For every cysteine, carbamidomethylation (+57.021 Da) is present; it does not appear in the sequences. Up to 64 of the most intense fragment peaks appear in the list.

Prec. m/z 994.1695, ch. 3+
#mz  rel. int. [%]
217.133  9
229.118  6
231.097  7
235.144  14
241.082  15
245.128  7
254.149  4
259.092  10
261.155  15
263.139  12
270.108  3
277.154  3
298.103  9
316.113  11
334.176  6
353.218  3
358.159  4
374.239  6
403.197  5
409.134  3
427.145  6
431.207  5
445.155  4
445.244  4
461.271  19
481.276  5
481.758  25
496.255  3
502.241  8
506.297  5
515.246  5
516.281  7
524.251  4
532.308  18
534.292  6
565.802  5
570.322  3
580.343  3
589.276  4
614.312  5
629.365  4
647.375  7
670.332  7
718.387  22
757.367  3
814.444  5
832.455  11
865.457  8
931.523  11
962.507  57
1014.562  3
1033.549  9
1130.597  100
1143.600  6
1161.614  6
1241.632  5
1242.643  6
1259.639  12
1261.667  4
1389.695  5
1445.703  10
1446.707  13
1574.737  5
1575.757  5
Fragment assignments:
261.16	y2 +NK
374.24	y3 +L
1130.60	y9
565.80	y9^2+
1259.64	b12
1241.63	b12-18
1242.64	b12-18 13C
Best hit: VFGAHQSHQVAPLTDVYQQQKDELNK (60%)
Neutral mass: 2979.487 Da

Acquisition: The sample material stems from Sparus aurata. Recorded for this sample: material: skin mucus; treatment: hypoxia. Cleavage enzyme: trypsin. Acquisition instrument: Q Exactive.